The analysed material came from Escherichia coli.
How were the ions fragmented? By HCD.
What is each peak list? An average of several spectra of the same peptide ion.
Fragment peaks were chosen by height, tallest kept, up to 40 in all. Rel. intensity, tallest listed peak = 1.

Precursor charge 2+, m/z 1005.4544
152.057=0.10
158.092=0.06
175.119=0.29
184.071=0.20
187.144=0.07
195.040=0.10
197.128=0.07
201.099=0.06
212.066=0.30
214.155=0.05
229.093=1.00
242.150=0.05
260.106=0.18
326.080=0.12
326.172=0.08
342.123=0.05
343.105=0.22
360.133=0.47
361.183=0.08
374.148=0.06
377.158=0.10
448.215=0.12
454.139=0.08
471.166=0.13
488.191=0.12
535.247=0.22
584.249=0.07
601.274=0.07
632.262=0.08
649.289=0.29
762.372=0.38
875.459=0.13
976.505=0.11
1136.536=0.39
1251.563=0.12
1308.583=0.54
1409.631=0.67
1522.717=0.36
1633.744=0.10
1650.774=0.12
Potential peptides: {"NNMQLTGDC[Carbamidomethyl]TILNSSGER": "confident"}
Share of listed intensity explained: 88%
Order taken from the database: G16-E17
Ions assigned: 158.09 (y1-NH3); 175.12 (y1); 201.10 (a2); 212.07 (b2-NH3); 214.16 (internal-QL-CO); 229.09 (b2); 242.15 (internal-QL); 260.11 (internal-MQ); 342.12 (b3-H2O); 343.11 (b3-NH3); 360.13 (b3); 361.18 (y3); 374.15 (internal-NMQ); 448.22 (y4); 471.17 (b4-NH3); 488.19 (b4); 535.25 (y5); 584.25 (b5-NH3); 601.27 (b5); 632.26 (y6-NH3); 649.29 (y6); 762.37 (y7); 875.46 (y8); 976.51 (y9); 1136.54 (y10); 1251.56 (y11); 1308.58 (y12); 1409.63 (y13); 1522.72 (y14); 1633.74 (y15-NH3); 1650.77 (y15)